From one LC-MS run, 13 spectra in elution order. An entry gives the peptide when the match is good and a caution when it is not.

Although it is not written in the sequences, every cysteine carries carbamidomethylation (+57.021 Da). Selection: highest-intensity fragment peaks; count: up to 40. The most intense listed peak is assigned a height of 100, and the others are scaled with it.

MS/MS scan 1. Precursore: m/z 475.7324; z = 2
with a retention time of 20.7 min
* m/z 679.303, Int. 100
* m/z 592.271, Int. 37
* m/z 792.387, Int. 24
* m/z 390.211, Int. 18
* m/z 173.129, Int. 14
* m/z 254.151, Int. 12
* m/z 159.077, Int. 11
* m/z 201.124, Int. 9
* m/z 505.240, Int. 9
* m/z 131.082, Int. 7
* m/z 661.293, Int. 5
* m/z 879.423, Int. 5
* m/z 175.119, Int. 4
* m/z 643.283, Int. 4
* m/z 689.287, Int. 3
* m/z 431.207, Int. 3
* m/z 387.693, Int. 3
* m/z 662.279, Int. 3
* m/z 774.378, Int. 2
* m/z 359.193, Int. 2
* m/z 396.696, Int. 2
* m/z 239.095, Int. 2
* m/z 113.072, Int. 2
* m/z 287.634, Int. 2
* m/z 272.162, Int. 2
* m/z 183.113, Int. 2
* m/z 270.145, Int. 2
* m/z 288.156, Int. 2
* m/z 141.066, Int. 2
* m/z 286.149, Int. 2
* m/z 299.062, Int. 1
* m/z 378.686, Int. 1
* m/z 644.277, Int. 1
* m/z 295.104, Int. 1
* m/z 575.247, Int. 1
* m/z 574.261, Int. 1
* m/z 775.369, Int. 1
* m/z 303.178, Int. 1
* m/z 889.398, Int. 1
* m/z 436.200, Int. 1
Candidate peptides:
- ASLSSDSQR, 0.99
Neutral mass: 949.450 Da
Assignments:
  679.303 y6
  592.271 y5
  792.387 y7
  390.211 y3
  173.129 int SL-CO
  254.151 b3-H2O
  159.077 b2
  201.124 int SL
  505.240 y4
  131.082 a2
  661.293 y6-H2O
  879.423 y8
  175.119 y1
  431.207 y8-H2O^2
  387.693 y7-H2O^2
  662.279 y6-NH3
  774.378 y7-H2O
  359.193 b4
  396.696 y7^2
  287.634 y5-H2O^2
  272.162 b3
  183.113 int SL-H2O
  270.145 int SLS-H2O
  288.156 int SLS
  141.066 b2-H2O
  286.149 y2-NH3
  575.247 y5-NH3
  574.261 y5-H2O
  303.178 y2

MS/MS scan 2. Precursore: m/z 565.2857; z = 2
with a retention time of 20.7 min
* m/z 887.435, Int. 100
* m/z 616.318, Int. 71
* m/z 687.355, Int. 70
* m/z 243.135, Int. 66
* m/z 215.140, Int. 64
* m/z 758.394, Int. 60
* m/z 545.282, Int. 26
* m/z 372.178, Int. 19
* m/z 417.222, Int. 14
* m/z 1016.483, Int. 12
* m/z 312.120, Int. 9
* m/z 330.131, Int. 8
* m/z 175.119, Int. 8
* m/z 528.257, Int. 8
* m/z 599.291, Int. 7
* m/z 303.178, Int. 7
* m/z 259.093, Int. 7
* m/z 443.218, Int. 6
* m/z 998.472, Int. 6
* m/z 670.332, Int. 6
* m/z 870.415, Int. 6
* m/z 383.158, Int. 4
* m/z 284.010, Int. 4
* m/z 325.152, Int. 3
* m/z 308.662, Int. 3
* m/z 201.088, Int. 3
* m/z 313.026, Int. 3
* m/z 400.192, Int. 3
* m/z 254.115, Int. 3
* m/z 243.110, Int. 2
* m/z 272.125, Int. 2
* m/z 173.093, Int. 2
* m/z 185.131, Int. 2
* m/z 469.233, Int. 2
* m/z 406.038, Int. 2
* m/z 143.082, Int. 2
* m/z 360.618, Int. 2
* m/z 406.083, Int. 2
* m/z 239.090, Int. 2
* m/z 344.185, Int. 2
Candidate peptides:
- LEEAAAQNQR, 0.99
Neutral mass: 1128.557 Da
Assignments:
  887.435 y8
  616.318 y5
  687.355 y6
  243.135 b2
  215.140 a2
  758.394 y7
  545.282 y4
  372.178 b3
  417.222 y3
  1016.483 y9
  312.120 int EEA-H2O
  330.131 int EEA
  175.119 y1
  528.257 y4-NH3
  599.291 y5-NH3
  303.178 y2
  259.093 int EE
  443.218 b4
  998.472 y9-H2O
  670.332 y6-NH3
  870.415 y8-NH3
  308.662 y5^2
  201.088 int EA
  400.192 y3-NH3
  254.115 int EAA-H2O
  243.110 int QN
  272.125 int EAA
  173.093 int EA-CO
  143.082 int AA
  344.185 y6^2

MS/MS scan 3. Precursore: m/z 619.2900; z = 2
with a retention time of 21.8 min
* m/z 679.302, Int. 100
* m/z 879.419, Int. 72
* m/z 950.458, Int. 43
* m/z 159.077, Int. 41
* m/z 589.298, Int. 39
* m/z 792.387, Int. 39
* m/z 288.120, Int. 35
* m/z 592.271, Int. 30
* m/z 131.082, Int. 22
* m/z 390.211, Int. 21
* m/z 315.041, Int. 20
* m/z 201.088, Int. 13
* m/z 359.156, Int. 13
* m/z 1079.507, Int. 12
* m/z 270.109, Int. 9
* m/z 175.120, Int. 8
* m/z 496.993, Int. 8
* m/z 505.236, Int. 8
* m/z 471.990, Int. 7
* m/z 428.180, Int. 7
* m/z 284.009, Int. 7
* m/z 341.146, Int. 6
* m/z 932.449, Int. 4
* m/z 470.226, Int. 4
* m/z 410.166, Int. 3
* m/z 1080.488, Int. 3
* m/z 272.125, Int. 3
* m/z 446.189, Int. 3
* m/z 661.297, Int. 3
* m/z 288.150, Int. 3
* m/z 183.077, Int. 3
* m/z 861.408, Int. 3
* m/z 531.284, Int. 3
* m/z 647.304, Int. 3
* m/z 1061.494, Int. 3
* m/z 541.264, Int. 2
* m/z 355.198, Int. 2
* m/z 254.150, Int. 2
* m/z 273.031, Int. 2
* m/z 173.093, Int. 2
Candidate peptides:
- SAEASLSSDSQR, 0.99
Neutral mass: 1236.565 Da
Assignments:
  679.302 y6
  879.419 y8
  950.458 y9
  159.077 b2
  792.387 y7
  288.120 b3
  592.271 y5
  131.082 a2
  390.211 y3
  201.088 int AE
  359.156 b4
  1079.507 y10
  270.109 b3-H2O
  175.120 y1
  505.236 y4
  428.180 b5-H2O
  341.146 b4-H2O
  932.449 y9-H2O
  272.125 int AEA
  446.189 b5
  661.297 y6-H2O
  183.077 int AE-H2O
  861.408 y8-H2O
  1061.494 y10-H2O
  541.264 b6-H2O
  173.093 int AE-CO

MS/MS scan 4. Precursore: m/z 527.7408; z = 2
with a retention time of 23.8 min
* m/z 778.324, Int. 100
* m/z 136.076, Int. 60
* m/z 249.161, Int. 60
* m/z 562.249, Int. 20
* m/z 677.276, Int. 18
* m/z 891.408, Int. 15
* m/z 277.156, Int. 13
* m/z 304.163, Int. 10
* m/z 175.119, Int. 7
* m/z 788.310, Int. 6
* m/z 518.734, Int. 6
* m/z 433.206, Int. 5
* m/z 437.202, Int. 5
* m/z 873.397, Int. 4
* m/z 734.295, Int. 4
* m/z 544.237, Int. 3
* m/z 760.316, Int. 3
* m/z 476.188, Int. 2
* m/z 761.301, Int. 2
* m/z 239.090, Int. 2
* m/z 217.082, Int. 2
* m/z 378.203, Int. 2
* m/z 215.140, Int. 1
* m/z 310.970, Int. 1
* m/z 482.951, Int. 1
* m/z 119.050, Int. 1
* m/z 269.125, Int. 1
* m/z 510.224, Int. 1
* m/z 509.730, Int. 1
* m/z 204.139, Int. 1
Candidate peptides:
- YLTDEEER, 0.99
Neutral mass: 1053.467 Da
Assignments:
  778.324 y6
  136.076 imm(Y)
  249.161 a2
  562.249 y4
  677.276 y5
  891.408 y7
  277.156 b2
  304.163 y2
  175.119 y1
  518.734 parent-H2O^2
  433.206 y3
  437.202 y7-H2O^2
  873.397 y7-H2O
  544.237 y4-H2O
  760.316 y6-H2O
  761.301 y6-NH3
  217.082 int TD
  378.203 b3
  215.140 int LT

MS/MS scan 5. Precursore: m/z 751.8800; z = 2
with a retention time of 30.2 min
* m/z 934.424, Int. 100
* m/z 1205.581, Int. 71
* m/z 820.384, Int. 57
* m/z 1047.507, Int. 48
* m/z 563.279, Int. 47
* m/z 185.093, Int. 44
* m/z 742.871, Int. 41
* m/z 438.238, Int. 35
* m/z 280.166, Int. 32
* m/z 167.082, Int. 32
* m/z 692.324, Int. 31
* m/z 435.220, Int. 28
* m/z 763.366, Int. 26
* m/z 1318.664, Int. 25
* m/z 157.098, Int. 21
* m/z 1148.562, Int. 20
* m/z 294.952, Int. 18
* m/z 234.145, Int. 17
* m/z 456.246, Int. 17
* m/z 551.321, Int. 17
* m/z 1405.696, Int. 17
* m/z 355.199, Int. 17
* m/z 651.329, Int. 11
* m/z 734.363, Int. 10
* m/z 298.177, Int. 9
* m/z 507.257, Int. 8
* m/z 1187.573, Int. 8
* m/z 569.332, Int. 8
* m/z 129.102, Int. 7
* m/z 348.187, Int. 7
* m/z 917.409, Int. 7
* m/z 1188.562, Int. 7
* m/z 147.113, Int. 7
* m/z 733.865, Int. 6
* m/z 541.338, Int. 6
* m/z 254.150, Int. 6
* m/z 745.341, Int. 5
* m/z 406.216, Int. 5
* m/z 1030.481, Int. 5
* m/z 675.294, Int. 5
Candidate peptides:
- PSLGTLNGAEGASNSK, 0.99
Neutral mass: 1501.745 Da
Assignments:
  934.424 y10
  1205.581 y13
  820.384 y9
  1047.507 y11
  563.279 y6
  185.093 b2
  742.871 parent-H2O^2
  438.238 b5-H2O
  280.166 b3-H2O
  167.082 b2-H2O
  692.324 y7
  435.220 y4
  763.366 y8
  1318.664 y14
  157.098 a2
  1148.562 y12
  234.145 y2
  456.246 b5
  551.321 b6-H2O
  1405.696 y15
  355.199 b4
  298.177 b3
  1187.573 y13-H2O
  569.332 b6
  129.102 y1-H2O
  348.187 y3
  1188.562 y13-NH3
  147.113 y1
  541.338 a6
  1030.481 y11-NH3
  675.294 y7-NH3

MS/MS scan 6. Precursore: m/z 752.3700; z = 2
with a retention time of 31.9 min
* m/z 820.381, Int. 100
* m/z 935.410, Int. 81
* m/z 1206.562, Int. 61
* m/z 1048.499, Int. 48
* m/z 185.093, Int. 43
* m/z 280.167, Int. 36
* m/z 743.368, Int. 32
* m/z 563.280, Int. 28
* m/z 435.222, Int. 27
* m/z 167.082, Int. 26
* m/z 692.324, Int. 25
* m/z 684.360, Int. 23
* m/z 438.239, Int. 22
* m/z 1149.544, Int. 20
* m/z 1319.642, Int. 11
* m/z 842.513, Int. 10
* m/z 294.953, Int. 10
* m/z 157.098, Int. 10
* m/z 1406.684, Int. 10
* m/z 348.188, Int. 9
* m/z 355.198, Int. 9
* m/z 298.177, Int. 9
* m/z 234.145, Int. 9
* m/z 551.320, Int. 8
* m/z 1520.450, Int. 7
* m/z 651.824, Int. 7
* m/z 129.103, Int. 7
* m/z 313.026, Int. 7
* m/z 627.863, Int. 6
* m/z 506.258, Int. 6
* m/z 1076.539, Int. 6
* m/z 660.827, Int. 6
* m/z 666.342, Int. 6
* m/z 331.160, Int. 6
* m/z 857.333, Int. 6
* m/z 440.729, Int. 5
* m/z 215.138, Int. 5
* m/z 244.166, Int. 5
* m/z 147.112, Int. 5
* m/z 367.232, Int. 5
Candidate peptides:
- PSLGTLN[+0.9840]GAEGASNSK, 0.99
Neutral mass: 1502.725 Da
Assignments:
  820.381 y9
  935.410 y10
  1206.562 y13
  1048.499 y11
  185.093 b2
  280.167 b3-H2O
  743.368 parent-H2O^2
  563.280 y6
  435.222 y4
  167.082 b2-H2O
  692.324 y7
  684.360 b7
  438.239 b5-H2O
  1149.544 y12
  1319.642 y14
  157.098 a2
  1406.684 y15
  348.188 y3
  355.198 b4
  298.177 b3
  234.145 y2
  551.320 b6-H2O
  651.824 y14-NH3^2
  129.103 y1-H2O
  506.258 y5
  666.342 b7-H2O
  331.160 y3-NH3
  215.138 int TL
  147.112 y1

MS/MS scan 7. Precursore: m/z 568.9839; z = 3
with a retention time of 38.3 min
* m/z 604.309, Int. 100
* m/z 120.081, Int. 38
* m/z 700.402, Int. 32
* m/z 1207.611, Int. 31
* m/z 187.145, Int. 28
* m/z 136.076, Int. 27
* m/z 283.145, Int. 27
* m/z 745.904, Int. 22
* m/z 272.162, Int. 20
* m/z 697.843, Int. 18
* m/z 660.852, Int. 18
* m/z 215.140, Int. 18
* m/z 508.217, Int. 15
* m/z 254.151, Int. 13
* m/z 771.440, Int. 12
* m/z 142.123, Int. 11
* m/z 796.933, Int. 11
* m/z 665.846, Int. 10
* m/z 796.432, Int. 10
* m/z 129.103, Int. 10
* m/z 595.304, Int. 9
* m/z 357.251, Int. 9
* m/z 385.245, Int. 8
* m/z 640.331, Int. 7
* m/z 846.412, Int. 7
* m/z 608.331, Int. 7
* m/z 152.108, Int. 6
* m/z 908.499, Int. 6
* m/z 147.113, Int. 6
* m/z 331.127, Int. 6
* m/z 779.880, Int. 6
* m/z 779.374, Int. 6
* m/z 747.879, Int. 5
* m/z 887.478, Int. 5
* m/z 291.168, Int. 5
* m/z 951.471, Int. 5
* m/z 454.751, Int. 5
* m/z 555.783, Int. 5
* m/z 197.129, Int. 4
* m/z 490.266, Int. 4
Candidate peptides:
- LTGLIPSDHAPLAQGSK, 0.99
Neutral mass: 1703.930 Da
Assignments:
  604.309 y12^2
  700.402 y7
  1207.611 y12
  187.145 a2
  745.904 y15^2
  272.162 b3
  660.852 y13^2
  215.140 b2
  508.217 int PSDHA
  254.151 b3-H2O
  771.440 y8
  796.933 y16^2 M+1
  796.432 y16^2
  129.103 y1-H2O
  595.304 y12-H2O^2
  357.251 a4
  385.245 b4
  908.499 y9
  147.113 y1
  291.168 y3
  454.751 y9^2
  555.783 y11^2
  197.129 b2-H2O
  490.266 y5

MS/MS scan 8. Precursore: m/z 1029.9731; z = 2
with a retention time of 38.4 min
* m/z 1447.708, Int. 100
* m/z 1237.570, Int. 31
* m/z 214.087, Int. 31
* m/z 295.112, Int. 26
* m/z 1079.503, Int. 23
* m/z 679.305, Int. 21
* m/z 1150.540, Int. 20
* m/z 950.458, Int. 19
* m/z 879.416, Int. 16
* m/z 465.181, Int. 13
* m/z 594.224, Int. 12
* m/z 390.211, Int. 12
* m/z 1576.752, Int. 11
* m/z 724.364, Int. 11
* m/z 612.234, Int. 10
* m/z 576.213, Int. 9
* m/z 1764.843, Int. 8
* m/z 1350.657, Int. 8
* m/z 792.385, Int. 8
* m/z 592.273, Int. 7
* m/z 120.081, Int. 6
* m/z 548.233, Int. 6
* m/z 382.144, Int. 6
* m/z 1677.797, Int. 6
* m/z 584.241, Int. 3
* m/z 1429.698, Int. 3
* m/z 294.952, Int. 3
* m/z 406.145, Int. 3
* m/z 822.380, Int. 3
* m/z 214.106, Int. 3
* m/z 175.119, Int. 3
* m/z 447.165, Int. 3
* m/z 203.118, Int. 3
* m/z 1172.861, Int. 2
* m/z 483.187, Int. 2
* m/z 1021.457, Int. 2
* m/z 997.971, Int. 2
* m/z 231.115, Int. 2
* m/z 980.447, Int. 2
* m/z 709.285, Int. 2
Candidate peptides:
- FM[+15.9949]STEPLSAEASLSSDSQR, 0.99
Neutral mass: 2057.932 Da
Assignments:
  1447.708 y14
  1237.570 y12
  295.112 b2
  1079.503 y10
  679.305 y6
  1150.540 y11
  950.458 y9
  879.416 y8
  465.181 b4-H2O
  594.224 b5-H2O
  390.211 y3
  1576.752 y15
  724.364 y14^2
  612.234 b5
  1764.843 y17
  1350.657 y13
  792.385 y7
  592.273 y5
  120.081 imm(F)
  548.233 b5-CH4SO
  382.144 b3
  1677.797 y16
  584.241 a5
  1429.698 y14-H2O
  822.380 b7
  175.119 y1
  483.187 b4
  1021.457 parent-NH3^2
  997.971 parent-CH4SO^2
  231.115 b2-CH4SO
  980.447 b9
  709.285 b6

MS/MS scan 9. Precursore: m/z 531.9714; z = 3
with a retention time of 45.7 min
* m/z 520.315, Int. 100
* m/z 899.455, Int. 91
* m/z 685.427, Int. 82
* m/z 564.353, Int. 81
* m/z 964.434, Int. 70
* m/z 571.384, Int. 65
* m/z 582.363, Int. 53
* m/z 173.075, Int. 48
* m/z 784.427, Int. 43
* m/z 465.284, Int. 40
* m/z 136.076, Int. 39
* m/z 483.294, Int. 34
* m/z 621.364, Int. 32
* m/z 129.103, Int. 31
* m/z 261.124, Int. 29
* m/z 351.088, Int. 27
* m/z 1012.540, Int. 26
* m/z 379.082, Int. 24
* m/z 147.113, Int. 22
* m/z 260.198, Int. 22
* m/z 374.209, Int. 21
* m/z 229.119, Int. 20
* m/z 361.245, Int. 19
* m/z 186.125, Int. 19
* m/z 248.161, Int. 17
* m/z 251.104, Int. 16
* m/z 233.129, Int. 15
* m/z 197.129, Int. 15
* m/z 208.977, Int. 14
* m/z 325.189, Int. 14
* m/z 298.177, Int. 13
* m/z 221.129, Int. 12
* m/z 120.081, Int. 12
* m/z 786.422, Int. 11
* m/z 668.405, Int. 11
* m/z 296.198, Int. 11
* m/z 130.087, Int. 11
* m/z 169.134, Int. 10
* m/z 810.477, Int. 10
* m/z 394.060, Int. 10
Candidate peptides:
- GKTPVVIDYTPYLK, 0.99
Neutral mass: 1592.892 Da
Assignments:
  520.315 y4
  899.455 y7
  564.353 b6-H2O
  582.363 b6
  784.427 y6
  465.284 b5-H2O
  136.076 imm(Y)
  483.294 b5
  621.364 y5
  129.103 y1-H2O
  261.124 int PY
  1012.540 y8
  147.113 y1
  260.198 y2
  374.209 int PYL
  229.119 int ID
  186.125 b2
  233.129 int PY-CO
  197.129 int PV
  298.177 int TPV
  296.198 int PVV
  130.087 y1-NH3
  169.134 int PV-CO
  810.477 b8

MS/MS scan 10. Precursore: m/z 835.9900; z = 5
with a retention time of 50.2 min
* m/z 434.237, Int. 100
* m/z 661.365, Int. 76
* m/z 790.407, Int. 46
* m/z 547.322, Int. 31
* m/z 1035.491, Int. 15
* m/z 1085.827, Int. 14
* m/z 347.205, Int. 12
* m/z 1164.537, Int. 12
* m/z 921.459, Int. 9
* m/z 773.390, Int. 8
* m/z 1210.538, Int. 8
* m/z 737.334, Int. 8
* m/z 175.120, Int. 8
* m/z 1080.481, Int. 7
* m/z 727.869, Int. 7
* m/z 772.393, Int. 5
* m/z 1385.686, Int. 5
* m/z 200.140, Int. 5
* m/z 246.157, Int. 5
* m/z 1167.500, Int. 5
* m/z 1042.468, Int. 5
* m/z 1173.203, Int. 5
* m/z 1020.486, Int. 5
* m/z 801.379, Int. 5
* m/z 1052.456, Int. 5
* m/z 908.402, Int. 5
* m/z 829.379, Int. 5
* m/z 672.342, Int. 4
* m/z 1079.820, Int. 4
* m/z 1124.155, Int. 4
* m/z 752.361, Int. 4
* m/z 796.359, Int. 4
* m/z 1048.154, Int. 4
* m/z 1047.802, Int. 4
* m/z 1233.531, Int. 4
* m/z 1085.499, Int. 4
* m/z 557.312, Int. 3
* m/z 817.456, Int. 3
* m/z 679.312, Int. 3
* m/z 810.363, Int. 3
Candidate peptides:
- SDGQRGFWDYIRLACSKVPNNCVSSIENMENISTAR via the M+1 peak, 0.30
- SDGQRGFWDYIRLACSKVPNN[+0.9840]CVSSIENMENISTAR, 0.20
- SDGQRGFWDYIRLACSKVPN[+0.9840]NCVSSIENMENISTAR, 0.20
- SDGQ[+0.9840]RGFWDYIRLACSKVPNNCVSSIENMENISTAR, 0.15
Neutral mass: 4174.914 Da (M+1 peak)
Assignments for the leading candidate:
  434.237 y4
  661.365 y6
  790.407 y7
  547.322 y5
  1035.491 y9
  347.205 y3
  1164.537 y10
  773.390 y7-H2O M+1
  175.120 y1
  772.393 y7-H2O
  246.157 y2

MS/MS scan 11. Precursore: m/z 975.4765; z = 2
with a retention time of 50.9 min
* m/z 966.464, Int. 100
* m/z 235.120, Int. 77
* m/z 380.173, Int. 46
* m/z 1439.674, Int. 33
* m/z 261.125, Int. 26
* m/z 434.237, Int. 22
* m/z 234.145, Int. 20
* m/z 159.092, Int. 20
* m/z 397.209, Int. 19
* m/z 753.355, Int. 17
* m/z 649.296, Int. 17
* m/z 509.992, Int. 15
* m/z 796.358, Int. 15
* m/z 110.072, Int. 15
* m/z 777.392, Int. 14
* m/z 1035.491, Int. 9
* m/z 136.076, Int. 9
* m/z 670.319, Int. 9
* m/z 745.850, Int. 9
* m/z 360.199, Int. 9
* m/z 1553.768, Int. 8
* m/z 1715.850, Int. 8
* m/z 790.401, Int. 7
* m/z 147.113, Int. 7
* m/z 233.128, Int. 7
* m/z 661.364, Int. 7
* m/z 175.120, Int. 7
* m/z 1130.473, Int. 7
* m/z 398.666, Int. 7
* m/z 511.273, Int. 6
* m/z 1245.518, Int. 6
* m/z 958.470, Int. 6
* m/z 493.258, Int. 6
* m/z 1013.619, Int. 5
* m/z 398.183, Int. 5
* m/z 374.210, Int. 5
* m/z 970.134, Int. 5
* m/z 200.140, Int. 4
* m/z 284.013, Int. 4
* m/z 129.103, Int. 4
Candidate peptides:
- HPYLPLVTDEDSWYSK, 0.99
Neutral mass: 1948.938 Da
Assignments:
  966.464 parent-H2O^2
  235.120 b2
  380.173 b3-H2O
  1439.674 y12
  261.125 int PY
  234.145 y2
  159.092 imm(W)
  397.209 y3
  110.072 imm(H)
  136.076 imm(Y)
  670.319 y5
  147.113 y1
  233.128 int PY-CO
  1130.473 y9
  511.273 b4
  493.258 b4-H2O
  398.183 b3
  374.210 int PYL
  129.103 y1-H2O

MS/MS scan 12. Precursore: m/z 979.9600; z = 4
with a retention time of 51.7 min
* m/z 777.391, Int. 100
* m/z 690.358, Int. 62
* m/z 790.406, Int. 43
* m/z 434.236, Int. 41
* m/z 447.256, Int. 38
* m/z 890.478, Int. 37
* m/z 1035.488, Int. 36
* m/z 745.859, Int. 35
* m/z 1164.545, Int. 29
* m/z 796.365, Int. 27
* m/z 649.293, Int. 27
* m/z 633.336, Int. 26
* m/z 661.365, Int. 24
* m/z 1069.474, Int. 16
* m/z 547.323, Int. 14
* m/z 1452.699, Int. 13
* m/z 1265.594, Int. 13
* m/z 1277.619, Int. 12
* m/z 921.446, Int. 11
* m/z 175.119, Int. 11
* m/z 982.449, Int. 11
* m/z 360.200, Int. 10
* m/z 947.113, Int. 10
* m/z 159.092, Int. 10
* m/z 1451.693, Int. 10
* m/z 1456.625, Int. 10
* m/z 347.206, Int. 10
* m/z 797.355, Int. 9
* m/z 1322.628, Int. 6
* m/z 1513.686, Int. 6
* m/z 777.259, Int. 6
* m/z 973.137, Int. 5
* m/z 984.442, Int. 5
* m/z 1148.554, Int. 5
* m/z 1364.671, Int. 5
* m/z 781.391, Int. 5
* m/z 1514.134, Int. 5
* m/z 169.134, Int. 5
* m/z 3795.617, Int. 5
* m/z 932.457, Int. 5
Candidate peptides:
- QRGFWDYIRLACSKVPN[+0.9840]NCVSSIENMENISTAR, 0.25
- QRGFWDYIRLACSKVPNN[+0.9840]CVSSIENMENISTAR, 0.25
- QRGFWDYIRLACSKVPNNCVSSIENMENISTAR via the M+1 peak, 0.20
- Q[+0.9840]RGFWDYIRLACSKVPNNCVSSIENMENISTAR, 0.20
Neutral mass: 3915.811 Da
Assignments for the leading candidate:
  790.406 y7
  434.236 y4
  1035.488 y9
  1164.545 y10
  661.365 y6
  547.323 y5
  1452.699 y13 M+1
  1277.619 y11
  921.446 y8
  175.119 y1
  159.092 imm(W)
  1451.693 y13
  347.206 y3
  1364.671 y12
  932.457 b15-NH3^2

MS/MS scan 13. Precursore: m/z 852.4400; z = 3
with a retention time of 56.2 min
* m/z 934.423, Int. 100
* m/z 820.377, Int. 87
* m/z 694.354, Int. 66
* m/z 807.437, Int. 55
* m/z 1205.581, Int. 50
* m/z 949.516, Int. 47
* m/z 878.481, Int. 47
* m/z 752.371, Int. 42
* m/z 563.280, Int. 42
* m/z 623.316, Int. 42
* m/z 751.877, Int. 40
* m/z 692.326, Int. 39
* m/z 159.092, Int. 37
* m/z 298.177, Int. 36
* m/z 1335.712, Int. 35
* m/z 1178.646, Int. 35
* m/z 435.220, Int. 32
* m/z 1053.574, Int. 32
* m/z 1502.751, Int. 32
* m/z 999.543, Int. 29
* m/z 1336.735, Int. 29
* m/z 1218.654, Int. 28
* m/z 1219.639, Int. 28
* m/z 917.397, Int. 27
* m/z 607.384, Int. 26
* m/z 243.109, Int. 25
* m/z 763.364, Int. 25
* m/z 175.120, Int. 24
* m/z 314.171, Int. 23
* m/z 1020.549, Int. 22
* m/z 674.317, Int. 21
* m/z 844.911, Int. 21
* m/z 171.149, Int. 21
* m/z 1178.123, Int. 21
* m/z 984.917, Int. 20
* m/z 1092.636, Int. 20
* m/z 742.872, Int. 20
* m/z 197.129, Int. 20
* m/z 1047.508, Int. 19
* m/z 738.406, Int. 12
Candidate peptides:
- LTTPLVNQWPSLGTLNGAEGASNSK, 0.90
Neutral mass: 2554.298 Da
Assignments:
  934.423 y10
  820.377 y9
  694.354 y15-H2O^2
  1205.581 y13
  563.280 y6
  751.877 y16^2
  692.326 y7
  159.092 imm(W)
  298.177 b3-H2O
  435.220 y4
  1053.574 b9
  1502.751 y16
  1219.639 b11-H2O
  917.397 y10-NH3
  607.384 b6-H2O
  243.109 int NQ
  763.364 y8
  674.317 y7-H2O
  844.911 y17^2
  742.872 y16-H2O^2
  197.129 b2-H2O
  1047.508 y11

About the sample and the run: Derived from Homo sapiens. Fragmented using HCD.